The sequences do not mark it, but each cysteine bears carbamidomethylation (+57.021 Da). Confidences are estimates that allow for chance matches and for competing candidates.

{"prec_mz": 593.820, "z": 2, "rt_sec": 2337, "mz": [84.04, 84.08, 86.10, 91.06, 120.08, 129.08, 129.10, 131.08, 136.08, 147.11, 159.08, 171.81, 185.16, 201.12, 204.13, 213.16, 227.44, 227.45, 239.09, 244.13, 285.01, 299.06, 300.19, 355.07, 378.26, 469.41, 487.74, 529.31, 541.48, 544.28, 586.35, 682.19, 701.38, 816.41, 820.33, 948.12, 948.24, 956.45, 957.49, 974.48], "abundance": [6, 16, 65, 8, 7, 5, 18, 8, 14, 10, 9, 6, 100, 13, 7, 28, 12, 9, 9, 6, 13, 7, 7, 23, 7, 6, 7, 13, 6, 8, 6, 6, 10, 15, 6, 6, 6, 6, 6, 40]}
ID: VLSADDKTN[-17.0265]IK
Estimated confidence: fair
Neutral mass: 1185.625 Da
Peak labels:
84.08,Imm-K-17
86.10,Imm-L/I
129.10,y1-18
131.08,int. SA-28
147.11,y1
159.08,int. SA
185.16,a2
201.12,int. LS
213.16,b2
244.13,int. DK
300.19,b3
487.74,y9^2
544.28,y10^2
586.35,y5
701.38,y6
816.41,y7
974.48,y9

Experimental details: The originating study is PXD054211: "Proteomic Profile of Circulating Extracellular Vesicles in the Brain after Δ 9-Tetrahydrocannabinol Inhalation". Source organism: Rattus norvegicus. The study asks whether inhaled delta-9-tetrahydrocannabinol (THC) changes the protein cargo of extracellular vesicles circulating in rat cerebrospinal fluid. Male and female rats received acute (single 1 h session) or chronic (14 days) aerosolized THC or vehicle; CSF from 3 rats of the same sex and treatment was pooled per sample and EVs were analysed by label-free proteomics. Experimental condition: strain: Wistar; material: cerebrospinal fluid extracellular vesicles; extract: size-exclusion EV isolation, RIPA lysis, tryptic digest. The enzyme used for digestion was trypsin. The instrument was Q Exactive HF-X.